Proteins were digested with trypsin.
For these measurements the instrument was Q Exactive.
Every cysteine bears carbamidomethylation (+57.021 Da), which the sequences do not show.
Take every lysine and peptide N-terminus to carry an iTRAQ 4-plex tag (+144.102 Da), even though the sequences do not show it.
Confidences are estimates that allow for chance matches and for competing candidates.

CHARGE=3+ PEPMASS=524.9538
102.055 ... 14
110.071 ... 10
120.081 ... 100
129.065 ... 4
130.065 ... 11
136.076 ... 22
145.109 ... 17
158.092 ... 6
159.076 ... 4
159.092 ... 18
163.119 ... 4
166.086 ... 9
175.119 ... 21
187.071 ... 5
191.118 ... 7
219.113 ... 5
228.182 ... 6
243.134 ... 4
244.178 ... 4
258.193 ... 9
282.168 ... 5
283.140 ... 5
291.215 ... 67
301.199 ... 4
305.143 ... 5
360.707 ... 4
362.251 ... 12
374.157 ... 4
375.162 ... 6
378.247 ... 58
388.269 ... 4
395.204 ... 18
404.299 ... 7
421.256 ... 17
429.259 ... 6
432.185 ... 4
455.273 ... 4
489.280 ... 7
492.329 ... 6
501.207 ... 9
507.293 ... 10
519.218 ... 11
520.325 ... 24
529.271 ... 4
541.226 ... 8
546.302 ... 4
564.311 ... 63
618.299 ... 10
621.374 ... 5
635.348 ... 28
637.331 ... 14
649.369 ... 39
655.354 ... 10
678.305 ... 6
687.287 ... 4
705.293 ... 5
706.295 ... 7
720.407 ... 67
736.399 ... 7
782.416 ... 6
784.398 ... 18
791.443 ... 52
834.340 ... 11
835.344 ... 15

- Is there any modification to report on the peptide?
  No modifications to list.

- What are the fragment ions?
  291.22  y1
378.25  y2
507.29  y3
564.31  y4
635.35  y5
782.42  y6
258.19  b1
421.26  b2
520.33  b3
649.37  b4
720.41  b5
791.44  b6
489.28  y3-H2O
546.30  y4-H2O
492.33  a3
621.37  a4
129.07  int(AG)
159.08  int(GE-CO)
187.07  int(GE)
191.12  int(AF-CO)
219.11  int(AF)
102.06  immonium E
120.08  immonium F
136.08  immonium Y
145.11  tag ion

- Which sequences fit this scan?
  LYVEAAFAGESK 99%

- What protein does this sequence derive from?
  Neprilysin (Mme, Q61391), residues 426 to 437.

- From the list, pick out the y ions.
  y1, y2, y3, y4, y5 and y6.